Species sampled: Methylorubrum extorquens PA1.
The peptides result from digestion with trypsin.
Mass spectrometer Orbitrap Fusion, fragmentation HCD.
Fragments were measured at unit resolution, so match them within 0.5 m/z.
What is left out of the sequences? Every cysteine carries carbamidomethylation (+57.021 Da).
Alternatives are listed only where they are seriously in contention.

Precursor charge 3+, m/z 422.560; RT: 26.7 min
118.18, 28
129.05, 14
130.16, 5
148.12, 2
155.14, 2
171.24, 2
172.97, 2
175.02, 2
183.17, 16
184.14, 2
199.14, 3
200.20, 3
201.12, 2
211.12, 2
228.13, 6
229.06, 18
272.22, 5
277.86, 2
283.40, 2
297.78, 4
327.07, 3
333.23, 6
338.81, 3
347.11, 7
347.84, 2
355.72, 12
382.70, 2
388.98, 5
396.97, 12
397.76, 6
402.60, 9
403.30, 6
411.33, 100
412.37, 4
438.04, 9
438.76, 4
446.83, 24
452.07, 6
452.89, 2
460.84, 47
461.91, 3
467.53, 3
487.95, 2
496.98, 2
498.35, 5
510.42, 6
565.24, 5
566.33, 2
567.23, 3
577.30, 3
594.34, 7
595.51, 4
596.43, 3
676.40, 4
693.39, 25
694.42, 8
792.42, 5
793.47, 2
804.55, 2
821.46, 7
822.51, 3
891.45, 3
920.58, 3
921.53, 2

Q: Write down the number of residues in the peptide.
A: Residues: 11.

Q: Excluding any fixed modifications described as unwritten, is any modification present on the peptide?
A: No, there is none to report.

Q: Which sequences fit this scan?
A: KPACHVQVVEV
Confidence: 0.99

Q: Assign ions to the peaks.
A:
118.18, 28 y1
129.05, 14 ?
130.16, 5 ?
148.12, 2 ?
155.14, 2 ?
171.24, 2 ?
172.97, 2 ?
175.02, 2 ?
183.17, 16 ?
184.14, 2 ?
199.14, 3 ?
200.20, 3 ?
201.12, 2 ?
211.12, 2 ?
228.13, 6 ?
229.06, 18 b4++ or y2-H2O
272.22, 5 ?
277.86, 2 ?
283.40, 2 ?
297.78, 4 b5++
327.07, 3 ?
333.23, 6 ?
338.81, 3 ?
347.11, 7 ?
347.84, 2 ?
355.72, 12 ?
382.70, 2 ?
388.98, 5 ?
396.97, 12 ?
397.76, 6 ?
402.60, 9 b7-H2O++ or b7-NH3++
403.30, 6 ?
411.33, 100 b7++
412.37, 4 ?
438.04, 9 ?
438.76, 4 ?
446.83, 24 ?
452.07, 6 ?
452.89, 2 ?
460.84, 47 b8++
461.91, 3 ?
467.53, 3 ?
487.95, 2 ?
496.98, 2 ?
498.35, 5 ?
510.42, 6 b9++
565.24, 5 ?
566.33, 2 ?
567.23, 3 ?
577.30, 3 ?
594.34, 7 b5
595.51, 4 ?
596.43, 3 ?
676.40, 4 ?
693.39, 25 b6
694.42, 8 b6 13C
792.42, 5 ?
793.47, 2 ?
804.55, 2 ?
821.46, 7 b7
822.51, 3 b7 13C
891.45, 3 ?
920.58, 3 b8
921.53, 2 b8 13C

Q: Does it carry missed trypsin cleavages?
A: No, none.

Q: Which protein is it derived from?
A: MBL fold metallo-hydrolase (BK022_09665, A0A1S1PA35), residues 547 to 557; it is shared, with other genes numbering 1.